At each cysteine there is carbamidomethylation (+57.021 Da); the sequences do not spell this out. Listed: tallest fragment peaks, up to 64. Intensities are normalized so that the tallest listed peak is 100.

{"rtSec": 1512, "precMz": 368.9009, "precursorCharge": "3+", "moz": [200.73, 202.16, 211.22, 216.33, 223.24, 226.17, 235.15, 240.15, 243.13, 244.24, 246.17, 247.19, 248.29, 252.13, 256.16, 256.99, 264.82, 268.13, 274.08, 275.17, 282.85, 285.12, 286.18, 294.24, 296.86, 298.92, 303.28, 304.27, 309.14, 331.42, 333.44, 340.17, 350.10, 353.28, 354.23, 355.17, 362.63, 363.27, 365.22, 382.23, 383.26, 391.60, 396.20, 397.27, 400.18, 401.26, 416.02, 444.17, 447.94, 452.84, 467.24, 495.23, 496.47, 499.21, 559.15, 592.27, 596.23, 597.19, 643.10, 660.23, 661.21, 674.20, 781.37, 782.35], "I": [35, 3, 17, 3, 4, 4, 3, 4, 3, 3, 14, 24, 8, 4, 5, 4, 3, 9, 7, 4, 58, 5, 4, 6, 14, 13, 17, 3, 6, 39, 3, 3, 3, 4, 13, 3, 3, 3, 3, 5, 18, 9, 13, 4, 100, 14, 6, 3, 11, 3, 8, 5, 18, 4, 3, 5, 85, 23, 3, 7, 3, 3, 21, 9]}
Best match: IPIGKPVPGAR (50%); or LPIGKPVPGAR (50%)
I/L variants: identical fragment masses.
Neutral mass: 1103.681 Da
Annotation for the first candidate: y2 at 246.17; y3 at 303.28; y4 at 400.18; y4^2 at 200.73; y5 at 499.21; y6 at 596.23; y8 at 781.37; y8^2 at 391.60; y9^2 at 447.94; y10^2 at 496.47; y10^3 at 331.42; b2 at 211.22; y4-NH3 at 383.26; y6^2 or y9^3 at 298.92; y4+i at 401.26; y6+i at 597.19; y8+i at 782.35

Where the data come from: The sample is from Bacillus subtilis subsp. subtilis NCIB 3610 = ATCC 6051 = DSM 10. Sample details: strain: NCIB 3610; material: pellicle biofilm cells; time: 28 h. The sample was digested using trypsin. Tandem mass spectra were obtained by HCD. Expect fragment mass errors of up to 0.5 m/z.